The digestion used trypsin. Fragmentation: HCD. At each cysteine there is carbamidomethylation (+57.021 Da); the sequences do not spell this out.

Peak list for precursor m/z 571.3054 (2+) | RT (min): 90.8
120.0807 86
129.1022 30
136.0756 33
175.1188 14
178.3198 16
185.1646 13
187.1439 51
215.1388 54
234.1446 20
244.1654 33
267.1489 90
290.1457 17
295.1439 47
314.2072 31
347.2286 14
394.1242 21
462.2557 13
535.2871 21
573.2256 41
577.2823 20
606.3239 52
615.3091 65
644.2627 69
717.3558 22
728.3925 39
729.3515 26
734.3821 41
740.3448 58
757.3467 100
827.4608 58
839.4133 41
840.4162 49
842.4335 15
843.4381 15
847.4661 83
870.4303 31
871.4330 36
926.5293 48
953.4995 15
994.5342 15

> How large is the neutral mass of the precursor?
(m/z − 1.00728) × 2 = 1140.596 Da.

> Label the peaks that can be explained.
y2 +PK 244.1654 | y5 +GSF 535.2871 | y6 +A 606.3239 | y7 +Q 734.3821 | y8 +L 847.4661 | y9 +F 994.5342 | b2 +FF 295.1439 | y1-H2O 129.1022 | y7-NH3 717.3558 | a2 267.1489 | immonium F 120.0807

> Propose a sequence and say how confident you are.
1) FFLQAGSFPK: 99%